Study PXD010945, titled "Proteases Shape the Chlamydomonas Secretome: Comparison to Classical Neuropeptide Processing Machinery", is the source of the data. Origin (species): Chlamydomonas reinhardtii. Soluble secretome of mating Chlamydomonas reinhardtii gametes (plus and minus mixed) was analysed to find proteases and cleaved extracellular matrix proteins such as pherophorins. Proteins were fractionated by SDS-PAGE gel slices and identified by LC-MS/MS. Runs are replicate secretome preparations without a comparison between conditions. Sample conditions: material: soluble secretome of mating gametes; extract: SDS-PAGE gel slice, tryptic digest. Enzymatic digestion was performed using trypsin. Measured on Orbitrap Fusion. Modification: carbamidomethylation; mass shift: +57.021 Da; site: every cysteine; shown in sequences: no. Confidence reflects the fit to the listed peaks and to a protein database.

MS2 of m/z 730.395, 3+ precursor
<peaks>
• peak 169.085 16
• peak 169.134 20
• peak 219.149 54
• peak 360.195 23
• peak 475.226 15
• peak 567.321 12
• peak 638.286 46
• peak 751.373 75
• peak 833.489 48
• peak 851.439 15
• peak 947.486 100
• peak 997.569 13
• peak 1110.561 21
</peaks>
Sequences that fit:
* FVPIIHSSVVYPVIYDANR (confidence 0.90)
Chemical formula: C104H157N25O27
Calculated mass: 2188.1681 Da
Share of listed intensity explained: 73%
Bonds covered: 6 of 18
Protein match: phenylalanine--tRNA ligase (CHLRE_13g603900v5, A0A2K3D1B0)
Residues: 223-241
Precursor neutral mass: 2188.163 Da
Explained peaks:
ion	m/z
a2	219.149
y3	360.195
y4	475.226
y5	638.286
y6	751.373
y8	947.486
y9	1110.561